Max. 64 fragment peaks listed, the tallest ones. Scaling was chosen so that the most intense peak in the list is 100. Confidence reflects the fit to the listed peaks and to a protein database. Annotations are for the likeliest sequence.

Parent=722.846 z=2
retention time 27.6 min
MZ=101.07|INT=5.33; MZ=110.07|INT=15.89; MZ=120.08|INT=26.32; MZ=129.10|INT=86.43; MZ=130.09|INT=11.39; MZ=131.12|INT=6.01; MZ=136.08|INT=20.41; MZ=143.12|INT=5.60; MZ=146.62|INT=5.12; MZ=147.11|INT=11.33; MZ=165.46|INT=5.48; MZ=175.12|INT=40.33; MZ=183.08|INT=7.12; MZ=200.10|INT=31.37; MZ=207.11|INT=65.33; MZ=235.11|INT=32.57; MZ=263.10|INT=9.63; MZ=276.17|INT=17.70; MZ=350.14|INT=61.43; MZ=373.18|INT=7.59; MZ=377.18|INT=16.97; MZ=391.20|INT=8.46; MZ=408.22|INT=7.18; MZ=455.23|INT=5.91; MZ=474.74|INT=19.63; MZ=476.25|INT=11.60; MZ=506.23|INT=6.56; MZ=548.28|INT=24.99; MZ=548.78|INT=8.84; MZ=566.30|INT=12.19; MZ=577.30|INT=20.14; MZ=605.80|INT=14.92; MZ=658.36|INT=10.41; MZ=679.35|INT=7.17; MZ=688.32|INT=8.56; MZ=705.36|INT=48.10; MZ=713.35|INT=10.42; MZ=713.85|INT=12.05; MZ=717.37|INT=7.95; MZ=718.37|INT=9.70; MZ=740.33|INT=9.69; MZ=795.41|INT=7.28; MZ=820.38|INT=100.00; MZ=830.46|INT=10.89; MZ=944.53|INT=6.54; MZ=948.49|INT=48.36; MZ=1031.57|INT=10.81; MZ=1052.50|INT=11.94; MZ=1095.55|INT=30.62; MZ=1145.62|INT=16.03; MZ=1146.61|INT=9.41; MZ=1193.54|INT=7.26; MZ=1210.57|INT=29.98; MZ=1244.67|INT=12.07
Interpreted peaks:
820.38	y7
207.11	a2
350.14	b3
948.49	y8
705.36	y6
175.12	y1
235.11	b2
1095.55	y9
1210.57	y10
120.08	imm. F
548.28	y9^2+
577.30	y5
474.74	y8^2+
276.17	int(FK)
377.18	y3
476.25	y4
740.33	b6
263.10	int(FD)
391.20	int(DFK)
1193.54	y10-NH3
506.23	int(DFKD)
101.07	imm. Q
Matches:
  SFDFKDQTVSDR [strong, 90%]
Formula: C62H93N17O23
Monoisotopic mass: 1443.6630 Da
Intensity explained: 61%
Cleavages seen: 9 of 11
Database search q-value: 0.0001
Organism: Saccharomyces cerevisiae
Neutral mass: 1443.677 Da

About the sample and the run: The sample derives from Saccharomyces cerevisiae. Sample details: material: mitochondria; genotype: fmp40 deletion; method: Orbitrap Exploris 480, DDA positive mode. Protein cleavage by trypsin. Tandem mass spectra were obtained by HCD.